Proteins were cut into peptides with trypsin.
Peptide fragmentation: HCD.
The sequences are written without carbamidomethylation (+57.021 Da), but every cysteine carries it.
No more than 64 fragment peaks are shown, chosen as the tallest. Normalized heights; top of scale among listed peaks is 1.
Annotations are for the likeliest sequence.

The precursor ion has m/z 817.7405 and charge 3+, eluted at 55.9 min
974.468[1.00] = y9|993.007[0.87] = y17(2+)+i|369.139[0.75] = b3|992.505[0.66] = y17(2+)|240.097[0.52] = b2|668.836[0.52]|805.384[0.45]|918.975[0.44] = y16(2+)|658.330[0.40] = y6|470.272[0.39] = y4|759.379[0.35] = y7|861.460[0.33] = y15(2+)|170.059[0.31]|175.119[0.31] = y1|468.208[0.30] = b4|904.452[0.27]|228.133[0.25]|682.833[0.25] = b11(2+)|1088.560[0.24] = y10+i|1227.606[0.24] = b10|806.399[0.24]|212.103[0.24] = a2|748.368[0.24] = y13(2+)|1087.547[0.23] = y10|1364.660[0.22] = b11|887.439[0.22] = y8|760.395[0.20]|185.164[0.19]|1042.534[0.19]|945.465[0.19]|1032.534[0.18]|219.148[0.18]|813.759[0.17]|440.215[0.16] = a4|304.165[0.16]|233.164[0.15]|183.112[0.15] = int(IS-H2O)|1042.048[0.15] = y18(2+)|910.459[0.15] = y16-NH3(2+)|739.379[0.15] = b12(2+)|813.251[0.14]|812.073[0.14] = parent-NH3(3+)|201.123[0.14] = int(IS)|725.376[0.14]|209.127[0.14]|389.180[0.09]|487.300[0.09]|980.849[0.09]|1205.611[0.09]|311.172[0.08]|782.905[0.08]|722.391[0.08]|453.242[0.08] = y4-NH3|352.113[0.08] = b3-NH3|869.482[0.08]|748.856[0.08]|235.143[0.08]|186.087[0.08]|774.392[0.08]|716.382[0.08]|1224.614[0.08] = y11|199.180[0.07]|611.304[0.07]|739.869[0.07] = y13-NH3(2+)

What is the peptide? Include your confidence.
(pyro)-QQEVFDLIRDHISQTGMPPTR
Conf.: high
Competing matches: none close

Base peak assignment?
The m/z 974.468 peak is y9, meaning the last 9 residues (SQTGMPPTR), charge 1+.

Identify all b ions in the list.
b2, b3, b4, b10, b11 and b12.